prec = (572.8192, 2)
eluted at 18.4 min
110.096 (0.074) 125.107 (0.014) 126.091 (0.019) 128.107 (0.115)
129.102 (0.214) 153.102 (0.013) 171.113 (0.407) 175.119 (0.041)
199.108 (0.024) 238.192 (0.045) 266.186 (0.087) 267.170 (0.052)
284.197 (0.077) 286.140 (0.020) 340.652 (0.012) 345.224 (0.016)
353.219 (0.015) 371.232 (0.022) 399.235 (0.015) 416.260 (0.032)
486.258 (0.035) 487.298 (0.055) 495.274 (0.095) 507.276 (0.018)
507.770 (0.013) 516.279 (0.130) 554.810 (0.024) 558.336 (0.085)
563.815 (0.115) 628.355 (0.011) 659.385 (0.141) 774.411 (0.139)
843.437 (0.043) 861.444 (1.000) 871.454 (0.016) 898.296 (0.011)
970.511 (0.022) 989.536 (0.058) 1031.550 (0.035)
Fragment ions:
y(1): 175.119
y(3): 345.224
y(4): 416.260
y(5): 487.298
y(6): 558.336
y(7): 659.385
y(8): 774.411
y(9): 861.444
y(10): 989.536
y(10)(2+): 495.274
b(2): 284.197
b(3): 371.232
b(4): 486.258
b(9): 871.454
b(10): 970.511
y(4)-NH3: 399.235
y(9)-H2O: 843.437
b(2)-H2O: 266.186
b(2)-NH3: 267.170
b(3)-H2O: 353.219
a(1): 128.107
parent-H2O(2+): 563.815
AV internal: 171.113
Suggested sequence: [+42.0106]-LKSDTAAAAVR [0.99]
Elemental formula: C48H85N15O17
Calculated monoisotopic mass: 1143.6248 Da
Precursor error: -0.8 ppm
Explained intensity: 80%
Backbone bonds with an ion: 10 of 10
From protein: Ubiquitin-like modifier-activating enzyme 1 (UBA1, P22314)
Organism: Homo sapiens
Residues whose order the peaks leave open: none

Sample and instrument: Organism: Homo sapiens. Digestion enzyme: trypsin. The method of fragmentation was HCD.